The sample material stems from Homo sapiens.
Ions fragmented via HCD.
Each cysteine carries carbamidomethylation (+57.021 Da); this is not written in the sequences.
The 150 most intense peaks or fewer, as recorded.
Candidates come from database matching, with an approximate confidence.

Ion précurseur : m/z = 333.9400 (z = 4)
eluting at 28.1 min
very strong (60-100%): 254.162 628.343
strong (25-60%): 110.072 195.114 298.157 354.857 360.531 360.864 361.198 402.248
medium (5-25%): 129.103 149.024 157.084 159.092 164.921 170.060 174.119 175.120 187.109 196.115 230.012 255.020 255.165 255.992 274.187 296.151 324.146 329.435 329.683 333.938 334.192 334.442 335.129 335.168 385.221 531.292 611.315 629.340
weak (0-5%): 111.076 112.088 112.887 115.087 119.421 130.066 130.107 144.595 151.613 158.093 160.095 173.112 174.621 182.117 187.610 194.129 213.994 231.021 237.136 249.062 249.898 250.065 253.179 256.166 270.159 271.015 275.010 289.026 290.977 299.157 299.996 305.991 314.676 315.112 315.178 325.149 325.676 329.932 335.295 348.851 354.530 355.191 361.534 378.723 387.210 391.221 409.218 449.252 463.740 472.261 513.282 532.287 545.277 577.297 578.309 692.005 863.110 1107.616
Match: RPHWKPEQVR
Match confidence: near certain, 99%
Lower-ranked matches: none
PTMs: none
Precursor error: +7.3 ppm
Explained intensity: 64%
Bonds covered: 8 of 9
Neutral mass: 1331.731 Da
Peak identities: 110.072 (imm(H)), 111.076 (imm(H) 13C), 112.088 (imm(R-NH3)), 158.093 (y1-NH3), 159.092 (imm(W)), 160.095 (imm(W) 13C), 175.120 (y1), 187.109 (b3-H2O 2+), 187.610 (b3-H2O 2+ 13C), 237.136 (b2-NH3), 254.162 (b2), 255.165 (b2 13C), 256.166 (b2 13C2), 274.187 (y2), 296.151 (HW-CO internal), 314.676 (y5 2+), 324.146 (HW internal), 325.149 (HW internal 13C), 329.435 (p-H2O 4+), 329.683 (p-NH3 4+), 329.932 (p-NH3 4+ 13C), 333.938 (p 4+), 334.192 (p 4+ 13C), 334.442 (p 4+ 13C2), 360.531 (y8 3+), 360.864 (y8 3+ 13C), 361.198 (y8 3+ 13C2), 361.534 (y8 3+ 13C3), 378.723 (y6 2+), 385.221 (y3-NH3), 391.221 (b3), 402.248 (y3), 513.282 (y4-H2O), 531.292 (y4), 577.297 (b4), 611.315 (y5-NH3), 628.343 (y5), 629.340 (y5 13C)